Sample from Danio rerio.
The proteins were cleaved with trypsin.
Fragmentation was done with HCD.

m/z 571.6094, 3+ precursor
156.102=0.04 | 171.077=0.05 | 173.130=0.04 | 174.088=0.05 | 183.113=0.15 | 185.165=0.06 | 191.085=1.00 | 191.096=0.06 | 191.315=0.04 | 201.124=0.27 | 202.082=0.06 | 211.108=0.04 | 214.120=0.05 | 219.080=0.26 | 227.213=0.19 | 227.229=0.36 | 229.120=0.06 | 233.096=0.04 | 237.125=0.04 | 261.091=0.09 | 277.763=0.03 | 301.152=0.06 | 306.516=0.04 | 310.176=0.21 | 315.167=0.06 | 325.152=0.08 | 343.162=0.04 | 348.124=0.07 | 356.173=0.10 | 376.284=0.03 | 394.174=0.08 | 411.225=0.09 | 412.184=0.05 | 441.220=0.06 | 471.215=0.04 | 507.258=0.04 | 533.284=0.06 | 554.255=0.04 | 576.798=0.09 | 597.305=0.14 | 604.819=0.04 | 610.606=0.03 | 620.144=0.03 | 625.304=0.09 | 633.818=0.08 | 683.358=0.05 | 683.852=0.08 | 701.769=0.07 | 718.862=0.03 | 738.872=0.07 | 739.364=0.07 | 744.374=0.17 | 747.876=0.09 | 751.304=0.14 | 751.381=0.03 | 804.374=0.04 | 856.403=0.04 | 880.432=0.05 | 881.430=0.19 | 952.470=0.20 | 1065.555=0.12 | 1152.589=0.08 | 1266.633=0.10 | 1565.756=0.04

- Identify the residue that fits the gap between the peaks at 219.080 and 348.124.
  The residue matching the gap of 129.044 is glutamate (E), residue mass 129.043.

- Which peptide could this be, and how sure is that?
  SMEVNSLAHFWTYK
How sure: firm

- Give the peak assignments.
  173.130 [internal-SL-CO]; 174.088 [internal-NS-CO]; 183.113 [internal-SL-H2O]; 191.085 [a2]; 201.124 [internal-SL]; 202.082 [internal-NS]; 211.108 [internal-EV-H2O]; 214.120 [internal-VN]; 219.080 [b2]; 229.120 [internal-EV]; 233.096 [internal-ME-CO]; 261.091 [internal-ME]; 301.152 [internal-VNS]; 310.176 [y2]; 315.167 [internal-NSL]; 325.152 [internal-EVN-H2O]; 343.162 [internal-EVN]; 348.124 [b3]; 356.173 [internal-AHF]; 411.225 [y3]; 441.220 [y6^2+]; 471.215 [internal-HFW]; 533.284 [y8^2+]; 576.798 [y9^2+]; 597.305 [y4]; 625.304 [y10-NH3^2+]; 633.818 [y10^2+]; 683.358 [y11^2+]; 738.872 [y12-H2O^2+]; 739.364 [y12-NH3^2+]; 744.374 [y5]; 747.876 [y12^2+]; 881.430 [y6]; 952.470 [y7]; 1065.555 [y8]; 1152.589 [y9]; 1266.633 [y10]

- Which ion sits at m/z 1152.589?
  m/z 1152.589 is y9: the last 9 residues (SLAHFWTYK), charge 1+.

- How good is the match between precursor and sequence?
  The theoretical value, m/z 571.6082, yields a relative error of +2.1 ppm.

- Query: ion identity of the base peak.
  The ion observed at m/z 191.085 is a2. It represents the first 2 residues (SM), charge 1+, minus CO.